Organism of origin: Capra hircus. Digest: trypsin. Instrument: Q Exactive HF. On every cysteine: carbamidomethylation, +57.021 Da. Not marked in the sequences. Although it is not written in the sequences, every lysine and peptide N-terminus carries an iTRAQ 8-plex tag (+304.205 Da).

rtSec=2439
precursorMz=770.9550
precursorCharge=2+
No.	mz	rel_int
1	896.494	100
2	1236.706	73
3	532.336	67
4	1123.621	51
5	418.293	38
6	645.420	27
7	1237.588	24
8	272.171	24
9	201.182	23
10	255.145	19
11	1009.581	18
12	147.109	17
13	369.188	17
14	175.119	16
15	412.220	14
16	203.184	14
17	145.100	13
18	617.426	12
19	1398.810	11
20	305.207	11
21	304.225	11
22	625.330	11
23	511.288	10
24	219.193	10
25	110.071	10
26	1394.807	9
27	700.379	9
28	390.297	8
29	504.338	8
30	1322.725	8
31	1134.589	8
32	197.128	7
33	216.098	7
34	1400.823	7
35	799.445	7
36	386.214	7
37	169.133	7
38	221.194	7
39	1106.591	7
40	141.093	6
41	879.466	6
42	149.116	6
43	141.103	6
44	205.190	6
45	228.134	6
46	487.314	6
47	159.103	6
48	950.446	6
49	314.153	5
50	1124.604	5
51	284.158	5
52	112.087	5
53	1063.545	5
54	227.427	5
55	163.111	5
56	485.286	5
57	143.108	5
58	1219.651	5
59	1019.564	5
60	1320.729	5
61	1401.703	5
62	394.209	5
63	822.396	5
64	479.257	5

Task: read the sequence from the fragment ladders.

Precursor m/z 770.9550 at 2+ works out to 1539.895 Da neutral mass.

The y ions, taken from the C-terminus, build up from water plus a proton (19.018):
y1 175.119: +156.101 = R
y2 272.171: +97.052 = P
y3 386.214: +114.043 = N
y4 485.286: +99.072 = V
y6 700.379: +215.093 = a gap that fits N + T, or Q + S (order open)
y7 799.445: +99.066 = V
y8 896.494: +97.049 = P
y9 1009.581: +113.087 = L/I
y10 1123.621: +114.040 = N
Spacing between the final y ion and MH+: 417.28 = L/I with the terminal +304.21

b ions: N-terminus first, starting mass one proton (1.007):
b1 418.293: +417.286 = L/I with the terminal +304.21
b2 532.336: +114.043 = N
b3 645.420: +113.084 = L/I

That gives LNLPV[215.093]VNPR; these steps do not settle the rest. I and L are not distinguished.

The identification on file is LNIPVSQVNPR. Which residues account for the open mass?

Gap 215.093 -> SQ (215.091)
Total: 1539.904 Da calculated, 1539.895 Da from the precursor.

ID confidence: 99%
Ion assignments:
* 175.119 = y1
* 272.171 = y2
* 386.214 = y3
* 485.286 = y4
* 700.379 = y6
* 799.445 = y7
* 896.494 = y8
* 1009.581 = y9
* 1123.621 = y10
* 418.293 = b1
* 532.336 = b2
* 645.420 = b3
* 255.145 = y2-NH3
* 369.188 = y3-NH3
* 879.466 = y8-NH3
* 1106.591 = y10-NH3
* 390.297 = a1
* 504.338 = a2
* 617.426 = a3
* 169.133 = internal PV-CO
* 197.128 = internal PV
* 216.098 = internal SQ
* 228.134 = internal NI
* 284.158 = internal PVS
* 412.220 = internal PVSQ
* 511.288 = internal PVSQV
* 625.330 = internal PVSQVN
* 112.087 = R-NH3 immonium